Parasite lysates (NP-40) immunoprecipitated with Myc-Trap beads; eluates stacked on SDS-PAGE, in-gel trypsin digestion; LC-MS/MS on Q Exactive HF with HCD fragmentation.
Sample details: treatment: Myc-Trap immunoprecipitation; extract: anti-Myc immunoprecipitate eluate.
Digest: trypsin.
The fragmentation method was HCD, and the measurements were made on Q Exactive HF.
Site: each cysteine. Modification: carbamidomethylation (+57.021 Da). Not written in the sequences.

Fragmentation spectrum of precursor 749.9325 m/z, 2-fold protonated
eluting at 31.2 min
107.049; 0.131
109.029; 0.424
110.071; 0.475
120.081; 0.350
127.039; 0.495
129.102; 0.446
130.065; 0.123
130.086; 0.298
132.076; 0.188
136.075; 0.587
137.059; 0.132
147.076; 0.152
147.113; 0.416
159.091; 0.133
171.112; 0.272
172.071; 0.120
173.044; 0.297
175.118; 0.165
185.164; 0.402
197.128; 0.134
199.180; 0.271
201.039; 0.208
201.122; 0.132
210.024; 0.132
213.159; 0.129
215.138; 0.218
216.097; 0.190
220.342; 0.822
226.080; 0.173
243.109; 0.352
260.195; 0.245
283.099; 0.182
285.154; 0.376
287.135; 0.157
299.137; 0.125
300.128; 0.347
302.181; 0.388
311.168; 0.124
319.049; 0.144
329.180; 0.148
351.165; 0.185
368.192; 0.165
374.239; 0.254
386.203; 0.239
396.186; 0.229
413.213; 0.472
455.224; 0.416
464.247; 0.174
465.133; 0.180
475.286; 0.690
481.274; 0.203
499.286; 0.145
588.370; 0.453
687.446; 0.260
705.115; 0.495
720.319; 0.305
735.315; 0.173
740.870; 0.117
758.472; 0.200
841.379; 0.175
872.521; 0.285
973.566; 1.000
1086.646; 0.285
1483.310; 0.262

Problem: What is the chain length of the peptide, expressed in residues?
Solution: 14 residues.

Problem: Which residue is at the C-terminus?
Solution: K (lysine).

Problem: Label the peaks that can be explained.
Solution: 129.102 is y1-H2O | 130.086 is y1-NH3 | 147.113 is y1 | 171.112 is b2 | 260.195 is y2 | 285.154 is b3 | 287.135 is internal TNA | 300.128 is internal GNQ | 311.168 is internal ITN-H2O | 329.180 is internal ITN | 374.239 is y3 | 386.203 is internal TNAV | 396.186 is b4-NH3 | 413.213 is b4 | 475.286 is y4 | 588.370 is y5 | 758.472 is y7 | 872.521 is y8 | 973.566 is y9 | 1086.646 is y10

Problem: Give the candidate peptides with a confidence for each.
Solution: IGNQITNAVITNLK
Estimated probability: 99%

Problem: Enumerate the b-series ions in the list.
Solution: b2, b3 and b4.

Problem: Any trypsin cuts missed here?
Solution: None.

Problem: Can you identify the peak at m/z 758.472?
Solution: Ion y7 is the peak at m/z 758.472: the last 7 residues (AVITNLK), charge 1+.

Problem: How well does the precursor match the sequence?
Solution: The theoretical m/z is 749.9330, which gives an error of -0.7 ppm.